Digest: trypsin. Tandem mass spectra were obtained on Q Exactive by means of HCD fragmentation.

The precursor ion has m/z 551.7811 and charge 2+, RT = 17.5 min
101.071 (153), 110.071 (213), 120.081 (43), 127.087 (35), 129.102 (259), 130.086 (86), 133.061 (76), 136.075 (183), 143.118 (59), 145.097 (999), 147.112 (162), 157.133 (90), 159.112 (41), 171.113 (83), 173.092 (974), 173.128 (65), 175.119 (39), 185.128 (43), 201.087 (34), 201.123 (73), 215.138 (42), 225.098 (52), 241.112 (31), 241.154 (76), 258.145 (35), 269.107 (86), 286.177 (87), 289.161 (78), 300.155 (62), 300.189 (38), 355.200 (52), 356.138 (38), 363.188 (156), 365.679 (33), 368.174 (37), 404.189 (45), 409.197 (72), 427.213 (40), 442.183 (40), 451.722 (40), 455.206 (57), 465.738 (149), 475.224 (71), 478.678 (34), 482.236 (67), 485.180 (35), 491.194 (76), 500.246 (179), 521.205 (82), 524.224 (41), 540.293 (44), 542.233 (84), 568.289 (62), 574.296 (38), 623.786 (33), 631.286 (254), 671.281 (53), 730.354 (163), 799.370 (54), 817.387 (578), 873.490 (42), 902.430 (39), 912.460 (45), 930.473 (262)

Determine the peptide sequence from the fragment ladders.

For the precursor at m/z 551.7811 in charge state 2+, the neutral mass is 1101.548 Da.

Stepping through the y ions from the C-terminus, beginning from water plus a proton (19.018):
y1 147.112: +128.094 = K
y3 363.188: +216.076 = a gap consistent with D + T, or E + S
y4 500.246: +137.058 = H
y5 631.286: +131.040 = M
y6 730.354: +99.068 = V
y7 817.387: +87.033 = S
y8 930.473: +113.086 = L/I
The whole peptide (MH+) lies 172.08 above the last y ion, matching a gap consistent with A + T

Take a proton (1.007) as the start and read the b series from the N-terminus:
b2 173.092: +172.085 = a gap consistent with A + T
b3 286.177: +113.085 = L/I

So far the sequence reads {172.085}LSVMH{216.076}K, with masses in place of the unread parts. I and L are not distinguished.

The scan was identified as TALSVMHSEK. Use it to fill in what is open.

The gap of 172.085 is TA, calculated 172.085.
The gap of 216.076 is SE, calculated 216.075.
Its calculated mass is 1101.549 Da, and the precursor gives 1101.548.

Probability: 0.99
Fragment assignments: 110.071: imm(H); 129.102: y1-18; 130.086: y1-17; 145.097: a2; 147.112: y1; 157.133: int AL-28; 173.092: b2; 173.128: int LS-28; 185.128: int AL; 201.123: int LS; 225.098: int HS; 241.112: int MH-28; 258.145: y2-18; 269.107: int MH; 286.177: b3; 355.200: b4-18; 356.138: int MHS; 363.188: y3; 365.679: y6^2+; 368.174: int VMH; 409.197: y7^2+; 455.206: int SVMH; 465.738: y8^2+; 482.236: y4-18; 485.180: int MHSE; 500.246: y4; 631.286: y5; 730.354: y6; 799.370: y7-18; 817.387: y7; 912.460: y8-18; 930.473: y8